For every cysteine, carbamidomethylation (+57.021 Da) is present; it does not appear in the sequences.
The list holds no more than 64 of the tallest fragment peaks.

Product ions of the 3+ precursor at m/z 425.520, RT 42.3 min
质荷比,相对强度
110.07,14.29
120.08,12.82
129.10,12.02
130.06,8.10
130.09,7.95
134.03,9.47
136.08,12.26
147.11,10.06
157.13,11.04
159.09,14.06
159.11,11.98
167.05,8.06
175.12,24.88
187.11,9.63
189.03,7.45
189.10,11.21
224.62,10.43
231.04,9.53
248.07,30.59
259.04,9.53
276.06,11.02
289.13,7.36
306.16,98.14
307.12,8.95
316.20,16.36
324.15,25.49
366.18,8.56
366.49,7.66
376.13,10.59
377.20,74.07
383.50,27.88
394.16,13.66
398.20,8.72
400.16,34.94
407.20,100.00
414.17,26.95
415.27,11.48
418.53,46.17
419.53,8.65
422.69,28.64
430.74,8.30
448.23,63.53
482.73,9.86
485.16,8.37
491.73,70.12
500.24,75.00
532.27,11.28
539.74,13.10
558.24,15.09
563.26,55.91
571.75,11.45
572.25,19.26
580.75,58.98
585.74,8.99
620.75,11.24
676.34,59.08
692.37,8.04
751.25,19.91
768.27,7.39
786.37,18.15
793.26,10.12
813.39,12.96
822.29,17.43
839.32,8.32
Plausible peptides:
1) N[+0.9840]CWHLDAAMR: highly likely
PTMs: deamidation on N1
Elemental formula: C53H79N17O16S2
Calculated mass: 1273.5332 Da
Explained intensity: 55%
Cleavages seen: 8 of 9
Protein: Tyrosine-protein kinase CSK (CSK, P41240)
Residues: 421-430
Precursor neutral mass: 1273.538 Da
Stretches of unproven order: N1-C2
Peak labels:
y1	175.12
y2	306.16
y3	377.20
y3++	189.10
y4	448.23
y4++	224.62
y5	563.26
y6	676.34
y7++	407.20
y8++	500.24
b2	276.06
y2-NH3	289.13
y7-H2O++	398.20
y8-NH3++	491.73
y9-NH3++	571.75
b2-NH3	259.04
a2	248.07
int(WH)	324.15
int(HLD)	366.18
immonium H	110.07
immonium W	159.09

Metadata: Sample origin: Homo sapiens. The sample was digested using trypsin. Fragmentation method: HCD.